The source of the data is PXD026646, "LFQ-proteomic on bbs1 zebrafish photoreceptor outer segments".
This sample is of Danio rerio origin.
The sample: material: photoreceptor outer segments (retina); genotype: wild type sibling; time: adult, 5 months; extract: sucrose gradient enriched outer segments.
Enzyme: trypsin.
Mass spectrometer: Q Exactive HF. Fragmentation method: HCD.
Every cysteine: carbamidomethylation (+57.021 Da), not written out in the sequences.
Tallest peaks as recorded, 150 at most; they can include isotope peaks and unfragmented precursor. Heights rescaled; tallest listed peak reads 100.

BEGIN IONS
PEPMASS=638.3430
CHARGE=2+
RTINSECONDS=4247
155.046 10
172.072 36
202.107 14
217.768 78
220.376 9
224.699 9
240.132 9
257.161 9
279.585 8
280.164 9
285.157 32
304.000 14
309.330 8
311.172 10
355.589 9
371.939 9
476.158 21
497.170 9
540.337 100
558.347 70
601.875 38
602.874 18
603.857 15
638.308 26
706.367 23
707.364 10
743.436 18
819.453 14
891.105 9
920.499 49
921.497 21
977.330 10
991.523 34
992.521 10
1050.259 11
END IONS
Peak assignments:
mz,ion
155.046,b2-NH3
172.072,b2
257.161,a3
285.157,b3
706.367,y6
707.364,y6 isotope
819.453,y7
920.499,y8
921.497,y8 isotope
991.523,y9
992.521,y9 isotope
Candidates: {"GNLATLTSELEK": "90%"}
Modified residues: none
Theoretical neutral mass: 1274.6718 Da
Mass error: -0.3 ppm
Backbone bonds with an ion: 5 of 11
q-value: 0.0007
Protein match: Sarcolemma associated protein b isoform X1 (slmapb, A0A8M2B8Z6)
Position in protein: 142-153
Neutral mass: 1274.671 Da